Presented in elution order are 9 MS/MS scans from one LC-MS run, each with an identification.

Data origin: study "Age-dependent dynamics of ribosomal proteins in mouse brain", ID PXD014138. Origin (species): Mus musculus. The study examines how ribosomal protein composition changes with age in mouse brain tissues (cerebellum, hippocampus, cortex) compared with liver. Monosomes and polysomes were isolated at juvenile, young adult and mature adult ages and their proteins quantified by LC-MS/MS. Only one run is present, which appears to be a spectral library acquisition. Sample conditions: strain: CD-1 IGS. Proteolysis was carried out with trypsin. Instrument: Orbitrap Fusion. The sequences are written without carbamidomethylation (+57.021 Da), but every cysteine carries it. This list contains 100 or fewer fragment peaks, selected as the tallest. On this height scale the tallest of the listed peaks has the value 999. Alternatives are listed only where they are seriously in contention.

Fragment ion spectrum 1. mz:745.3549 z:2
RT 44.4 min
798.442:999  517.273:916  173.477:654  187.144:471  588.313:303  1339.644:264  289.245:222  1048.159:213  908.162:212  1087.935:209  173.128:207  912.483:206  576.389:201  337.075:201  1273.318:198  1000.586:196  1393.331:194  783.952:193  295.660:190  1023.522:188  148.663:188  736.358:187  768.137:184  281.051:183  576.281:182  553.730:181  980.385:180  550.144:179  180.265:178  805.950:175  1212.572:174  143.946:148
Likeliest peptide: YGNDQNPLAPSTGR - 90%
Elemental formula: C62H96N20O23
Theoretical neutral mass: 1488.6957 Da
Error: -0.3 ppm
Identified fragments:
798.442: y8
517.273: y5
588.313: y6
912.483: y9
1023.522: y10-NH3
736.358: prec-H2O(2+)

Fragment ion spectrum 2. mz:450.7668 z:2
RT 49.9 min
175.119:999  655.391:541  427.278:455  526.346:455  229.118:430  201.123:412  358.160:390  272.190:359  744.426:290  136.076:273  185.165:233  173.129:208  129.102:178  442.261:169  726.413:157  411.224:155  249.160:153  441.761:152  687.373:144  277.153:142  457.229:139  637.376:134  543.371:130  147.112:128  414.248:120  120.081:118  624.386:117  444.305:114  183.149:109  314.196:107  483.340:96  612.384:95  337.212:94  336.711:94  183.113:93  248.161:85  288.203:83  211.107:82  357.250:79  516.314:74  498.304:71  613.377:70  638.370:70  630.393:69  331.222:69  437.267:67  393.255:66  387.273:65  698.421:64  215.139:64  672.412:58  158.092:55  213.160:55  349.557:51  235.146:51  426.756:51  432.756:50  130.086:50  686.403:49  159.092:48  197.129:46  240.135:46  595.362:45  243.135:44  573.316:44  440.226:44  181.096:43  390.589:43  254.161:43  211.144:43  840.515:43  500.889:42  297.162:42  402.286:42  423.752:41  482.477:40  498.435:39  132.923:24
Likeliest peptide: LDEVRLR - 90%
Elemental formula: C38H69N13O12
Theoretical neutral mass: 899.5189 Da
Error: +0.2 ppm
Identified fragments:
175.119: y1
655.391: y5-NH3
427.278: y3-NH3
526.346: y4-NH3
229.118: b2
201.123: a2
358.160: b3
272.190: y4(2+)
442.261: prec-H2O(2+) isotope
726.413: b6
441.761: prec-H2O(2+)
457.229: b4
543.371: y4
444.305: y3
336.711: y5(2+)
288.203: y2
211.107: b2-H2O
498.304: int(EVRL)
698.421: a6
672.412: y5
158.092: y1-NH3

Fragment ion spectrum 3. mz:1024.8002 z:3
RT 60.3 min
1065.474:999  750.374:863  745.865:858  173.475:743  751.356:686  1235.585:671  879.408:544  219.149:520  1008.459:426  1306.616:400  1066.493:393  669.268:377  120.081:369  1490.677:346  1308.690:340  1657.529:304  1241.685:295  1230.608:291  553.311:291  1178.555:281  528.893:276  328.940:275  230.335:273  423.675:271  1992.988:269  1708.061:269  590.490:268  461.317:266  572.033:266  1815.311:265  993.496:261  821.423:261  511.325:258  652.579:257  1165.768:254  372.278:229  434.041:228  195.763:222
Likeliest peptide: VFPGFPHSQPEDEDPSAGLGEEGSSGSLSR - 90%
Elemental formula: C131H194N36O50
Theoretical neutral mass: 3071.3745 Da
Error: +1.4 ppm
Identified fragments:
1065.474: y11
750.374: y8
745.865: y16(2+)
1235.585: y13
879.408: y9
219.149: a2
1008.459: y10
1306.616: y14
120.081: imm F
1178.555: y12

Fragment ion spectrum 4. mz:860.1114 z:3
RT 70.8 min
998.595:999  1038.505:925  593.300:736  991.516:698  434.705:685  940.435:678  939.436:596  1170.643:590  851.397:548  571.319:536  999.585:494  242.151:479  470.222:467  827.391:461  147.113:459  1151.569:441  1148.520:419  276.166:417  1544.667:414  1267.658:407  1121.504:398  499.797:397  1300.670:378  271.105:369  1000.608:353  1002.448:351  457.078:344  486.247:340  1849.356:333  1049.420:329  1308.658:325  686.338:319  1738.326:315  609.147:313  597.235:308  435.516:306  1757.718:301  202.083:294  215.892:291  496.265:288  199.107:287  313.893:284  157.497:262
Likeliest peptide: M(ox)AAVDHINAVLQEGDPENTLLALK - 90%
Elemental formula: C111H184N30O38S
Theoretical neutral mass: 2577.3109 Da
Error: +0.6 ppm
Identified fragments:
998.595: y9
1038.505: b10
434.705: b8(2+)
940.435: b9 isotope
939.436: b9
1170.643: y11
242.151: int(AAV)
470.222: b9(2+)
147.113: y1
1151.569: b11
499.797: y9(2+)
1002.448: b19-H2O(2+)

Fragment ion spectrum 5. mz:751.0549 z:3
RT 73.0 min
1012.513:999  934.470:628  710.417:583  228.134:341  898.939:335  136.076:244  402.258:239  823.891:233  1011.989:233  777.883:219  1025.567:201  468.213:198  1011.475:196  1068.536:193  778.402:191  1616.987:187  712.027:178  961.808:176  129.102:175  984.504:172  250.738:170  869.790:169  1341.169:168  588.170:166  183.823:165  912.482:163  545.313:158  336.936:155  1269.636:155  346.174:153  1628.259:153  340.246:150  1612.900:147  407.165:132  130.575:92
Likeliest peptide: VQGVAELAQALAAEGYYDARR - 90%
Elemental formula: C98H155N29O32
Theoretical neutral mass: 2250.1393 Da
Error: +1.6 ppm
Identified fragments:
1012.513: y19(2+)
934.470: y17(2+)
228.134: b2
898.939: y16(2+)
136.076: imm Y
402.258: y3
777.883: y14(2+)
1011.475: y8-H2O

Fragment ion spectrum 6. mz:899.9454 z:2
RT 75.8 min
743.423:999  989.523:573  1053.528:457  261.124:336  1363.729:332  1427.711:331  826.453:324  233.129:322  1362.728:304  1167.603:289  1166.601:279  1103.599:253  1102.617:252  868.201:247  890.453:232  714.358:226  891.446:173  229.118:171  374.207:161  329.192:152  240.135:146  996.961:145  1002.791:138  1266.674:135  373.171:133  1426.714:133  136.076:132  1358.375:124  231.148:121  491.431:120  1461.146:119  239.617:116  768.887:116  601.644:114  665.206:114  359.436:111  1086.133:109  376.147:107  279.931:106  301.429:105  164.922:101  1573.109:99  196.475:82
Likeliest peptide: GSIDPYLYM(ox)PFGIGPR - 90%
Elemental formula: C84H123N19O23S
Theoretical neutral mass: 1797.8760 Da
Error: +0.1 ppm
Identified fragments:
743.423: y7
989.523: y9-CH4SO
1053.528: y9
826.453: y8-CH4SO
1167.603: y10 isotope
1166.601: y10
890.453: y8
374.207: int(PYL)
329.192: y3
240.135: b3-H2O
373.171: b4
1426.714: y12
136.076: imm Y
376.147: int(DPY)

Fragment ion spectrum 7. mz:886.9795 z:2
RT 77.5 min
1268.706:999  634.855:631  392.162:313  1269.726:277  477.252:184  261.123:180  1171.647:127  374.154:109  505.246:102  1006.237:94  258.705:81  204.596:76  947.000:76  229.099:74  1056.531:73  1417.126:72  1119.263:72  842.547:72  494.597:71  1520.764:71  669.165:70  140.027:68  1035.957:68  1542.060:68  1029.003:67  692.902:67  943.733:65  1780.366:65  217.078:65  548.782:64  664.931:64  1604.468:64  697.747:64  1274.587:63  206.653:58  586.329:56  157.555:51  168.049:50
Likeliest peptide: YPMIPPAQLFQLQAR - 90%
Elemental formula: C83H129N21O20S
Theoretical neutral mass: 1771.9443 Da
Error: +0.1 ppm
Identified fragments:
1268.706: y11
634.855: y11(2+)
392.162: b3
477.252: a4
261.123: b2
1171.647: y10
374.154: b3-H2O
505.246: b4
229.099: int(PM)
586.329: y10(2+)

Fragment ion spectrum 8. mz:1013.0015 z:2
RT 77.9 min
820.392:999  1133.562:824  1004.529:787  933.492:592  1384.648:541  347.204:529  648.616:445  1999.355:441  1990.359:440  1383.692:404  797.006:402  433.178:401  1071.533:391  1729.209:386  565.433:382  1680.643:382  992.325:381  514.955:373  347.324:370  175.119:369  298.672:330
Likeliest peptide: VATLEQSYEALCELAATR - 90%
Elemental formula: C86H141N23O31S
Theoretical neutral mass: 2023.9885 Da
Error: -0.0 ppm
Identified fragments:
820.392: y7
1133.562: y10
1004.529: y9
933.492: y8
347.204: y3
175.119: y1

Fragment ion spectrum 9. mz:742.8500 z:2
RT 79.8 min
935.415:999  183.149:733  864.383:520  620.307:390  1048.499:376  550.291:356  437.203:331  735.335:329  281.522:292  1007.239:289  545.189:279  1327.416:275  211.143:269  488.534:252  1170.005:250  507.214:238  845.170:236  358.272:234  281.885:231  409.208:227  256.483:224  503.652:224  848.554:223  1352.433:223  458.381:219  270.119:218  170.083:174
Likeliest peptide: (pyro)-QDLPLAEDLDNMK - 90%; (pyro)-QDPLLAEDLDNMK - 10%
These differ by one swap of neighbours.
Elemental formula: C63H101N15O24S
Theoretical neutral mass: 1483.6865 Da
Error: -0.7 ppm
Identified fragments, assuming the first:
935.415: y8
183.149: int(LP-CO)
864.383: y7
620.307: y5
1048.499: y9
550.291: b5
437.203: b4
735.335: y6
211.143: int(LP)
409.208: a4